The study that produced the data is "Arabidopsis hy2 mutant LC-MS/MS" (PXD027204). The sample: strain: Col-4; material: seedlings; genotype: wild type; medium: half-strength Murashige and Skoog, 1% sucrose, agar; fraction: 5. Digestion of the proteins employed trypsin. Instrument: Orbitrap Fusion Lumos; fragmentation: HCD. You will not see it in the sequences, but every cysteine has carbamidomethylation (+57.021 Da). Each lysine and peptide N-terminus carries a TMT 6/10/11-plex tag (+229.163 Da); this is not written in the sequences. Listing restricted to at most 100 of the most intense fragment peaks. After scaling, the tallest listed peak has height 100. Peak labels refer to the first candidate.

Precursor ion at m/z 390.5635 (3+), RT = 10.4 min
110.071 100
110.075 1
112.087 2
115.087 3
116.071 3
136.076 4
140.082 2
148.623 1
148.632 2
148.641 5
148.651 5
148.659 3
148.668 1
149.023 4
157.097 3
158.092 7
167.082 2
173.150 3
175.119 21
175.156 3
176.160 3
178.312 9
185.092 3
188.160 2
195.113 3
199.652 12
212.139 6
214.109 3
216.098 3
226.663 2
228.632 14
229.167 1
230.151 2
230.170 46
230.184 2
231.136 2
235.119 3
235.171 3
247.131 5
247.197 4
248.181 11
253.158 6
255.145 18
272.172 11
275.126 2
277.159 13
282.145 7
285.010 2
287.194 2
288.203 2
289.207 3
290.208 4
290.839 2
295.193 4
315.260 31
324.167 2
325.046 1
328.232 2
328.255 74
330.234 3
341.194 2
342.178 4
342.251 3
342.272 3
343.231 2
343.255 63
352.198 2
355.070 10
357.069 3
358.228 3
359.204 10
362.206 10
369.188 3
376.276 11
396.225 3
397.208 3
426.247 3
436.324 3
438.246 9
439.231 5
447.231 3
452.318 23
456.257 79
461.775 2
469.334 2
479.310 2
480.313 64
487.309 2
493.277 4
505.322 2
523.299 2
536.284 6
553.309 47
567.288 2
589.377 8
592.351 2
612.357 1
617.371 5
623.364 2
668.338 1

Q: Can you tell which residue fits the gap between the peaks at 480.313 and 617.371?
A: The interval measures 137.058 and matches histidine (H), residue mass 137.059.

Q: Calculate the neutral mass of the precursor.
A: A neutral mass of 1168.669 Da follows from (m/z − 1.00728) × 3.

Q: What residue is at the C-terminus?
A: Arginine, R.

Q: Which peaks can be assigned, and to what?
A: 110.071 H immonium, 112.087 R-NH3 immonium, 157.097 internal-PS-CO, 158.092 y1-NH3, 167.082 internal-PS-H2O, 175.119 y1, 185.092 internal-PS, 195.113 internal-PP, 228.632 y4++, 230.170 intact tag, 235.119 internal-HP, 247.131 internal-HH-CO, 255.145 y2-NH3, 272.172 y2, 275.126 internal-HH, 277.159 y5++, 282.145 internal-PPS, 315.260 a1, 341.194 y3-H2O, 342.178 y3-NH3, 343.255 b1, 359.204 y3, 438.246 y4-H2O, 439.231 y4-NH3, 452.318 a2, 456.257 y4, 480.313 b2, 536.284 y5-NH3, 553.309 y5, 589.377 a3, 617.371 b3

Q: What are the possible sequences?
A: IHHPPSPR (confidence 0.99)

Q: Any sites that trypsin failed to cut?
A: Zero missed sites.

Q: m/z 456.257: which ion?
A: The ion observed at m/z 456.257 is y4. It represents the last 4 residues (PSPR), charge 1+.